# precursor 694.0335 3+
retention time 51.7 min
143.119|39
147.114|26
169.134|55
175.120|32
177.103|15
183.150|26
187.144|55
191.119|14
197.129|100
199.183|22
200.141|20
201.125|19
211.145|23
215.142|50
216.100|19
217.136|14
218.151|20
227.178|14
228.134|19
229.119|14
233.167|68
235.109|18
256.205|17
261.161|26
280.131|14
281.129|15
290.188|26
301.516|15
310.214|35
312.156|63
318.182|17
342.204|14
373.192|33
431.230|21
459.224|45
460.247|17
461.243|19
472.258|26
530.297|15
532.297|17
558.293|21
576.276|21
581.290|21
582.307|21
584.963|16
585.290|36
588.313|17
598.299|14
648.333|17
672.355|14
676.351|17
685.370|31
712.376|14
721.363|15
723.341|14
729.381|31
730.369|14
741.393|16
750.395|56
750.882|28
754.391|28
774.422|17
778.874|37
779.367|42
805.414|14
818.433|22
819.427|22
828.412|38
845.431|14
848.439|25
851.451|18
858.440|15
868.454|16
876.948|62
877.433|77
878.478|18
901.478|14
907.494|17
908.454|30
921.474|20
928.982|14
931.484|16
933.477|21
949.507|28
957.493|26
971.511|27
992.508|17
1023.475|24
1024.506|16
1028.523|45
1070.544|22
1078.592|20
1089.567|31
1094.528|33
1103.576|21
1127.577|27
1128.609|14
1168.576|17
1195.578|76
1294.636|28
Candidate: ITLPVDFVTADK(cam)FDENAK (65%); ITLPVDFVTAD(cam)KFDENAK (20%)
Same sequence; the site is what is uncertain.
Protein match: Phosphoglycerate kinase 1 (PGK1, P00558)
Measured neutral mass: 2079.079 Da
Labelled peaks, taking the likeliest candidate: y1 = 147.11 | a2 = 187.14 | b2-H2O = 197.13 | y2-H2O = 200.14 | y2-NH3 = 201.13 | b2 = 215.14 | y2 = 218.15 | b3-H2O = 310.21 | y4 = 461.24 | y5 = 576.28 | y15^3 = 584.96 | y10^2 = 598.30 | y12^2 = 721.36 | y6 = 723.34 | y13^2 = 778.87 | y14^2 = 828.41 | y15^2 = 876.95 | y7 = 908.45 | y16^2 = 933.48 | y8 = 1023.48 | y9 = 1094.53 | y10 = 1195.58 | y11 = 1294.64

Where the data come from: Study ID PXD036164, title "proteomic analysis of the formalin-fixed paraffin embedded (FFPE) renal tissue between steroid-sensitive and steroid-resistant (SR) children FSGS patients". Taxonomy: Homo sapiens. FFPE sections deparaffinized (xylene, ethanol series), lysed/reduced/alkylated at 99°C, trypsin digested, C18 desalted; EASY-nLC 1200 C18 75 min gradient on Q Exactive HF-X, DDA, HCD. Sample details: material: kidney biopsy, formalin-fixed paraffin-embedded; clinical group: focal segmental glomerulosclerosis (children). Protease: trypsin. Frag. method: HCD.